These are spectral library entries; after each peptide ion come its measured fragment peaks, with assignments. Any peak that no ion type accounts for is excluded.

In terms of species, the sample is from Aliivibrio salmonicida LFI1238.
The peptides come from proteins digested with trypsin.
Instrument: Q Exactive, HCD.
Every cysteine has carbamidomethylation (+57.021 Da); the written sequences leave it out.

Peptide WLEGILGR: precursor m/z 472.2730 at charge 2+
84.045/121 (Imm-E-H2O)
86.097/1000 (Imm-L/I)
102.055/78 (Imm-E)
112.087/44 (Imm-R-NH3)
158.092/53 (y1-NH3)
159.092/509 (Imm-W)
175.119/140 (y1)
215.114/39 (y2-NH3)
232.140/75 (y2)
272.175/458 (a2)
300.155/42 (internal LEG)
300.170/77 (b2)
328.198/41 (y3-NH3)
345.224/85 (y3)
458.308/27 (y4)
463.758/22 (precursor-NH3++)
515.330/208 (y5)
626.360/55 (y6-H2O)
644.372/292 (y6)
757.456/76 (y7)
ID confidence: near certain